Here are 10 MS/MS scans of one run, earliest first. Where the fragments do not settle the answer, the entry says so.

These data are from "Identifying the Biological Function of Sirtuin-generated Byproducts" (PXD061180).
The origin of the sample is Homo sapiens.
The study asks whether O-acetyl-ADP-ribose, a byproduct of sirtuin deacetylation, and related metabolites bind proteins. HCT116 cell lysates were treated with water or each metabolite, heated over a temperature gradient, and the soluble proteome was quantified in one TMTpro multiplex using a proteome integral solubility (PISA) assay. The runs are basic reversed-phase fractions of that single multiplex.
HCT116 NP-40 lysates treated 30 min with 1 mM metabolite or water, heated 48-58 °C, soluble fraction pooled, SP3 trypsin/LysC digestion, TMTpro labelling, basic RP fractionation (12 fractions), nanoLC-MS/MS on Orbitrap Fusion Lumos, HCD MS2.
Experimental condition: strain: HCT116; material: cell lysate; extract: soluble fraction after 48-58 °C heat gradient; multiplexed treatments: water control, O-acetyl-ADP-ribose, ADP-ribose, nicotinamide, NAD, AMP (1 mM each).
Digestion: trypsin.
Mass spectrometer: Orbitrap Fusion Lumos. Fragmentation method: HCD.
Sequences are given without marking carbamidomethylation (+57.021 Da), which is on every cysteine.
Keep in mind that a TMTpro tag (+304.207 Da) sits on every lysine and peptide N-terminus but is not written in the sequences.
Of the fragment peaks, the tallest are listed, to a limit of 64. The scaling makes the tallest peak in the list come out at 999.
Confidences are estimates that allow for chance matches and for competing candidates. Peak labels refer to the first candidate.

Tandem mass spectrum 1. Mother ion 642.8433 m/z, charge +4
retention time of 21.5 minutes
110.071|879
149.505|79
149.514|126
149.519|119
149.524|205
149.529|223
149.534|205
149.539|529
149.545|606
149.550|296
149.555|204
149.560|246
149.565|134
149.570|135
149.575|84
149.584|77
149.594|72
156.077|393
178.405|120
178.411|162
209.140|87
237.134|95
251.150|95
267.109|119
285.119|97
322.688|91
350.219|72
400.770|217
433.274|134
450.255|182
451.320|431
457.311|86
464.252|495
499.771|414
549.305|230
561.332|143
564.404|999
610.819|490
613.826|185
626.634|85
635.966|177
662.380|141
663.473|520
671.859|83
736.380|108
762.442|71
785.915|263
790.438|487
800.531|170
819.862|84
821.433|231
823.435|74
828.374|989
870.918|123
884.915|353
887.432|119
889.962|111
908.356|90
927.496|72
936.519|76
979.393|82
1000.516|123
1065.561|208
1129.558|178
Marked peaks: 451.32 y1, 564.40 y2, 663.47 y3, 800.53 y4, 400.77 y4²⁺, 457.31 y5²⁺, 671.86 y9²⁺, 736.38 y10²⁺, 785.92 y11²⁺, 821.43 y12²⁺, 889.96 y13²⁺, 433.27 b1, 561.33 b2, 662.38 b3, 790.44 b4, 927.50 b5, 464.25 b5²⁺, 499.77 b6²⁺, 549.31 b7²⁺, 613.83 b8²⁺, 828.37 b12²⁺, 884.92 b13²⁺, 635.97 b14³⁺, 819.86 b12-NH3²⁺, 762.44 a4, 209.14 internal HV-CO, 237.13 internal HV, 251.15 internal IH, 350.22 internal IHV, 110.07 imm H
Potential peptides:
1. QQTQHAVEGD(-h2o)CDIHVLK [tentative, 45%]
2. QQTQHAVEGDCD(-h2o)IHVLK [tentative, 45%]
Same sequence; the site is what is uncertain.

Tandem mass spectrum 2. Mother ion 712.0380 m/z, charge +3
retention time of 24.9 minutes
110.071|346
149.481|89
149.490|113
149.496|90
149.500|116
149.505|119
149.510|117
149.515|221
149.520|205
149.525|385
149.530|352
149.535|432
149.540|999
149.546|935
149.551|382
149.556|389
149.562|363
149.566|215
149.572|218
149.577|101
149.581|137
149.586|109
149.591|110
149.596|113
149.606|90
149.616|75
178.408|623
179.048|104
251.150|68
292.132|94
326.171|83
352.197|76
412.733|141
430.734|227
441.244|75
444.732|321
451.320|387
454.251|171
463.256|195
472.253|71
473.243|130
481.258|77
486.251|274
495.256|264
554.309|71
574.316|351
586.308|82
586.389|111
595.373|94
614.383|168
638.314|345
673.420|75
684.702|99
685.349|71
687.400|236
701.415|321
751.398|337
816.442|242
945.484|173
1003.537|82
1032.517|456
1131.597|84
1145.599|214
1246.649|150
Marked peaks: 451.32 y1, 614.38 y2, 701.42 y3, 816.44 y4, 945.48 y5, 473.24 y5²⁺, 1032.52 y6, 1145.60 y7, 1246.65 y8, 638.31 b3, 751.40 b4, 444.73 b5²⁺, 495.26 b6²⁺, 574.32 b3-CH4SO, 687.40 b4-CH4SO, 486.25 b6-H2O²⁺, 586.31 b8-H2O²⁺, 352.20 internal LHT, 110.07 imm H
Potential peptides:
1. M(ox)ADLHTLSEDSYK [firm, 99%]
Formula: C80[13C]14H150N18[15N]4O31S
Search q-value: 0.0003

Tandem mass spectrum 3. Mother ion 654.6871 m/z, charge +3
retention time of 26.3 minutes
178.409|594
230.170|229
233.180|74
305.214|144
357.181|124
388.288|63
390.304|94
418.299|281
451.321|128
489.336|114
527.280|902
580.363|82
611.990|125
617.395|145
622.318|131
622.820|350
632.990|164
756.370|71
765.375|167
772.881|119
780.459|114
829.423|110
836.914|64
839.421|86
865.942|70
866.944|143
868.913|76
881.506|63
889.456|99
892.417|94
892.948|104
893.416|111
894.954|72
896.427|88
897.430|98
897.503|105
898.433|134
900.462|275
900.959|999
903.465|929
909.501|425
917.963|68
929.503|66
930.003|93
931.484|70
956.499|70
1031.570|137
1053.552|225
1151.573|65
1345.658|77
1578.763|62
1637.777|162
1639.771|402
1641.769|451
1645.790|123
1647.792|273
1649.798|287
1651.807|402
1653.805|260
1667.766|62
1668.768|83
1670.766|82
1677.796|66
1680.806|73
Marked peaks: no ion series assigned
Potential peptides: no confident match

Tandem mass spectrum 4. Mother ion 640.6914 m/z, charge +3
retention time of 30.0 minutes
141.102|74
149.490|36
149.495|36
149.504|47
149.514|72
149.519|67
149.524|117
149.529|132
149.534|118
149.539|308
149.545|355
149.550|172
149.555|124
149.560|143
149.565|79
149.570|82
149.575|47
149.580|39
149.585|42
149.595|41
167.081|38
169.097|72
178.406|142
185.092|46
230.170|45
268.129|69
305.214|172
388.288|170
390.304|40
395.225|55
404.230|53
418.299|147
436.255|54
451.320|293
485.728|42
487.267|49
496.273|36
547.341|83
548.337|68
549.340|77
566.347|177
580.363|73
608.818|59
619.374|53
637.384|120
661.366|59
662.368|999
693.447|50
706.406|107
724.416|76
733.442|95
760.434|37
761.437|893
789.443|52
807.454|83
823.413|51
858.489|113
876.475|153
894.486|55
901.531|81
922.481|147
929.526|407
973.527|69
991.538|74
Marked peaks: 451.32 y1, 566.35 y2, 637.38 y3, 724.42 y4, 807.45 y5, 404.23 y5²⁺, 894.49 y6, 991.54 y7, 496.27 y7²⁺, 418.30 b1, 547.34 b2, 662.37 b3, 761.44 b4, 858.49 b5, 929.53 b6, 548.34 y2-H2O, 619.37 y3-H2O, 706.41 y4-H2O, 789.44 y5-H2O, 395.23 y5-H2O²⁺, 876.48 y6-H2O, 973.53 y7-H2O, 487.27 y7-H2O²⁺, 390.30 a1, 733.44 a4, 901.53 a6, 141.10 internal PA-CO, 167.08 internal PS-H2O, 169.10 internal PA, 185.09 internal PS, 268.13 internal PST(-h2o), 305.21 cleaved tag
Potential peptides:
1. IEDVPAPST(-h2o)SADK [fair, 75%]
2. IEDVPAPSTS(-h2o)ADK [speculative, 10%]
Same sequence; the site is what is uncertain.

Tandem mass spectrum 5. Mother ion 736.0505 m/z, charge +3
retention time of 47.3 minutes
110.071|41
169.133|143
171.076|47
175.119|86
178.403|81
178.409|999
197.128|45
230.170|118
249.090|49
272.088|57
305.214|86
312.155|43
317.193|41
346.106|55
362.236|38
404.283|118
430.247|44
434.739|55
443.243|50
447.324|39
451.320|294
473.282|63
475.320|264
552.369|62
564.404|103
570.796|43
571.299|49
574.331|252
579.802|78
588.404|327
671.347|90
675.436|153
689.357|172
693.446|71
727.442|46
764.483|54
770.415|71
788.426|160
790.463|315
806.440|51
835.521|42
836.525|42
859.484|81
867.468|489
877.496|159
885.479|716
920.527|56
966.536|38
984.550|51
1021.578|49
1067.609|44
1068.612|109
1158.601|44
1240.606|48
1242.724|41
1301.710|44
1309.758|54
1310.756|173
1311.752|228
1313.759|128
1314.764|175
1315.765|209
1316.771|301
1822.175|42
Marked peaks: 175.12 y1, 317.19 y3, 473.28 y5, 574.33 y6, 689.36 y7, 788.43 y8, 885.48 y9, 443.24 y9²⁺, 984.55 y10, 362.24 b1, 475.32 b2, 588.40 b3, 675.44 b4, 790.46 b5, 877.50 b6, 671.35 y7-H2O, 770.42 y8-H2O, 867.47 y9-H2O, 966.54 y10-H2O, 859.48 b6-H2O, 1158.60 b9-CH4SO, 447.32 a2, 169.13 internal VP-CO, 197.13 internal VP, 312.16 internal DVP, 346.11 internal M(ox)T(-h2o)D, 305.21 cleaved tag
Potential peptides:
1. GLLSDSM(ox)T(-h2o)DVPVDTGVAAR [tentative, 40%]
2. GLLSDSM(ox)TD(-h2o)VPVDTGVAAR [speculative, 35%]
3. GLLSDS(-h2o)M(ox)TDVPVDTGVAAR [speculative, 10%]
4. another sequence or form [speculative, 15%]
Same sequence; the site is what is uncertain.

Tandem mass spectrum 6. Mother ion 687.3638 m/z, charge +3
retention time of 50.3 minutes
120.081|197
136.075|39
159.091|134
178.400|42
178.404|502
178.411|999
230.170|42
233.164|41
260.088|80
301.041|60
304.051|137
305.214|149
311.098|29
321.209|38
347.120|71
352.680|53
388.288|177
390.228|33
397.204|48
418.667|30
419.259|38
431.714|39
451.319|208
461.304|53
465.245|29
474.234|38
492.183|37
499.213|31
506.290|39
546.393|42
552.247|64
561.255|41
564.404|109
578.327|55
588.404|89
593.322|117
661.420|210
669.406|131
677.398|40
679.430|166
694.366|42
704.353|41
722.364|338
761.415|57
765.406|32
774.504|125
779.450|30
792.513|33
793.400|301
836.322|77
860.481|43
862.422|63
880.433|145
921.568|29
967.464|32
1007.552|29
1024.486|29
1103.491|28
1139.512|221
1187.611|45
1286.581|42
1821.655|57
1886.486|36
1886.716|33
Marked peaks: 451.32 y1, 564.40 y2, 661.42 y3, 774.50 y4, 921.57 y5, 419.26 b1, 506.29 b2, 593.32 b3, 722.36 b4, 793.40 b5, 880.43 b6, 967.46 b7, 1024.49 b8, 1139.51 b9, 1286.58 b10, 546.39 y2-H2O, 704.35 b4-H2O, 862.42 b6-H2O, 694.37 a4, 765.41 a5, 260.09 internal SGD, 347.12 internal SSGD, 120.08 imm F, 305.21 cleaved tag
Potential peptides:
1. NSSEASSGDFLD(-h2o)LK [fair, 80%]
2. another sequence or form [speculative, 20%]

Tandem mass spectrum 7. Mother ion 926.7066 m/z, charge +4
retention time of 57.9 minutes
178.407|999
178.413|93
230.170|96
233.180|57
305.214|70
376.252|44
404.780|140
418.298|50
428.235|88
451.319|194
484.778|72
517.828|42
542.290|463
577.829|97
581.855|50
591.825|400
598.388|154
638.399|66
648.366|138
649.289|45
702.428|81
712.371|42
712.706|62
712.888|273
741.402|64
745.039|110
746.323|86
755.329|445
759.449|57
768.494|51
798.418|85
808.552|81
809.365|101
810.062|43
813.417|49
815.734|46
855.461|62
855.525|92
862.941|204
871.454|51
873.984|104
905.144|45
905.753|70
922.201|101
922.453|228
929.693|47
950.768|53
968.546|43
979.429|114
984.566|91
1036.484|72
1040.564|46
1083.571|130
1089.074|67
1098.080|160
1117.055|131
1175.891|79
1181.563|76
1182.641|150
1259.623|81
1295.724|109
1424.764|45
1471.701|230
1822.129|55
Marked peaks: 451.32 y1, 598.39 y2, 768.49 y4, 855.53 y5, 984.57 y6, 1259.62 y8, 755.33 y10²⁺, 979.43 y14²⁺, 376.25 b1, 808.55 b2, 404.78 b2²⁺, 517.83 b4²⁺, 581.86 b6²⁺, 638.40 b7²⁺, 702.43 b8²⁺, 759.45 b9²⁺, 873.98 b11²⁺, 1040.56 b14²⁺, 1098.08 b15²⁺, 746.32 y10-H2O²⁺, 1089.07 b15-H2O²⁺, 922.20 precursor-H2O⁴⁺, 922.45 precursor-NH3⁴⁺, 305.21 cleaved tag
Potential peptides:
1. AKPEGALQNNDGLYDPDCDESGLFK with a calcium ion in place of two protons (+37.947 Da); the site is not settled [good, 90%]

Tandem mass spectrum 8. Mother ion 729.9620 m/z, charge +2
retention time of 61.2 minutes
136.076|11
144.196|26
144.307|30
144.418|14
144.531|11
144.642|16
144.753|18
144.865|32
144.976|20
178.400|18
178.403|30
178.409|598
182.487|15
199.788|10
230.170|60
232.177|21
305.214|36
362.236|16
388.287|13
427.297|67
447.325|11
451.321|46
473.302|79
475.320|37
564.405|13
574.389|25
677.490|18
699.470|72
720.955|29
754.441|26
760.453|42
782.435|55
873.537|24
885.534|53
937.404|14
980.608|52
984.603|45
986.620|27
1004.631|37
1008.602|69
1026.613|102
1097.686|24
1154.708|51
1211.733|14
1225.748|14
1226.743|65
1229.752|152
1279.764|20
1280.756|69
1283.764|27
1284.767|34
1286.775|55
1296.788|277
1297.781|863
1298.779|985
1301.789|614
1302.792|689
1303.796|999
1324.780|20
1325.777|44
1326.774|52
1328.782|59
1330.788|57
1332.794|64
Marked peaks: 451.32 y1, 564.41 y2, 677.49 y3, 885.53 y5, 984.60 y6, 1097.69 y7, 362.24 b1, 475.32 b2, 574.39 b3, 782.44 b5, 1008.60 b7, 447.33 a2, 754.44 a5, 980.61 a7, 720.96 precursor-H2O²⁺, 305.21 cleaved tag
Potential peptides:
1. GLVGEIIK, carrying a sodium ion in place of a proton (+21.982 Da) at an undetermined site [tentative, 40%]
2. another sequence or form [tentative, 60%]

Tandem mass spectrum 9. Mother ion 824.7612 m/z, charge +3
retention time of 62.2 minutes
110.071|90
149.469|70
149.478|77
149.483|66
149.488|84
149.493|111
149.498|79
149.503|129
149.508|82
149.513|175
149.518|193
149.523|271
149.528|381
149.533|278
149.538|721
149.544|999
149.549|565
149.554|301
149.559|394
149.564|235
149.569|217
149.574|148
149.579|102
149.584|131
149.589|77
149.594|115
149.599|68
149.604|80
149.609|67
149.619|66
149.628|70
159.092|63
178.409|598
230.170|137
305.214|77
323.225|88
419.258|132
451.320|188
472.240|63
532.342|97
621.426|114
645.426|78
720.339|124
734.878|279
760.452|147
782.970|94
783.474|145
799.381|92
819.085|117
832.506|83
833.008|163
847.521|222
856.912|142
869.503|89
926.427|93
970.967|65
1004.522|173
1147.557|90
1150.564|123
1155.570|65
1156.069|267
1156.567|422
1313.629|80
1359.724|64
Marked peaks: no ion series assigned
Potential peptides: none found

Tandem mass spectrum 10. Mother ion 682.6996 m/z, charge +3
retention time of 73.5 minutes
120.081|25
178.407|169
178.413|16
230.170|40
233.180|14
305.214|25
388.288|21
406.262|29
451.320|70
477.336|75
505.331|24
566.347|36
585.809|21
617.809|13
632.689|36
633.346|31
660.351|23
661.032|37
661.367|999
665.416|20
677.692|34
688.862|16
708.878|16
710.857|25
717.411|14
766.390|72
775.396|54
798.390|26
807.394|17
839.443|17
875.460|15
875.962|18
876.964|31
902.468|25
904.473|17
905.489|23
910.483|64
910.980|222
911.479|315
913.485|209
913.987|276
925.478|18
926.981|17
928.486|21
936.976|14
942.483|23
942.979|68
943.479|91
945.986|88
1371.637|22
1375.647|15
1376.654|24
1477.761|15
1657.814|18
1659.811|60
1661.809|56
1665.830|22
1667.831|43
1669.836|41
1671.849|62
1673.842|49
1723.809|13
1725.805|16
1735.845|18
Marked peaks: no ion series assigned
Potential peptides: none found